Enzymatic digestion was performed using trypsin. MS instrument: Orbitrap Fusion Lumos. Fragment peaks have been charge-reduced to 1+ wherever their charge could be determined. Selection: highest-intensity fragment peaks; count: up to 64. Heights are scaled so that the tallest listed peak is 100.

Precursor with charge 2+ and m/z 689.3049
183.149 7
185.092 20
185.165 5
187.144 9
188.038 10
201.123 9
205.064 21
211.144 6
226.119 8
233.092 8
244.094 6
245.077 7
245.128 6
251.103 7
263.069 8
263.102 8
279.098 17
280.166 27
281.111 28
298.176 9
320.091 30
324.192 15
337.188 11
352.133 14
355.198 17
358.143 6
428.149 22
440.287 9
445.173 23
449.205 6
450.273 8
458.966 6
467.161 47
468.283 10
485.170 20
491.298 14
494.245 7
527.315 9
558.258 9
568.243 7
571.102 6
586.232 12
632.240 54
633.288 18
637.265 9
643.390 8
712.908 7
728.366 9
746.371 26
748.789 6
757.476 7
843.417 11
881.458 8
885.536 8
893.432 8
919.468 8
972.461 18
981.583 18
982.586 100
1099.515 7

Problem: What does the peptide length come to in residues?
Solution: The peptide is 12 residues long.

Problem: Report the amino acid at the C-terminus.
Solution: F = phenylalanine.

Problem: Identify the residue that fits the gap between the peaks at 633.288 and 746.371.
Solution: Observed difference: 113.083. Matching residue: leucine or isoleucine (L/I). Residue mass: 113.084.

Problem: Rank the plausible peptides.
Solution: YDPSIGIFGM(ox)DF (0.99)

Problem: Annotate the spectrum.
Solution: 251.103: a2, 263.102: y2-H2O, 279.098: b2, 280.166: int(PSI-H2O), 281.111: y2, 298.176: int(PSI), 320.091: int(GM(ox)D), 352.133: int(FGM(ox)), 355.198: int(PSIG), 358.143: b3-H2O, 428.149: y3, 445.173: b4-H2O, 467.161: y4-H2O, 468.283: int(PSIGI), 485.170: y4, 558.258: b5-H2O, 568.243: y5-CH4SO, 632.240: y5, 633.288: b6, 728.366: b7-H2O, 746.371: b7, 893.432: b8, 1099.515: y10

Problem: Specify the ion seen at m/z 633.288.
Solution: That peak, m/z 633.288, is b6: the first 6 residues (YDPSIG), charge 1+.

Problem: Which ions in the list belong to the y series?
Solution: y2, y3, y4, y5 and y10.

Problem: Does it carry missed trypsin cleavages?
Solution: No, none.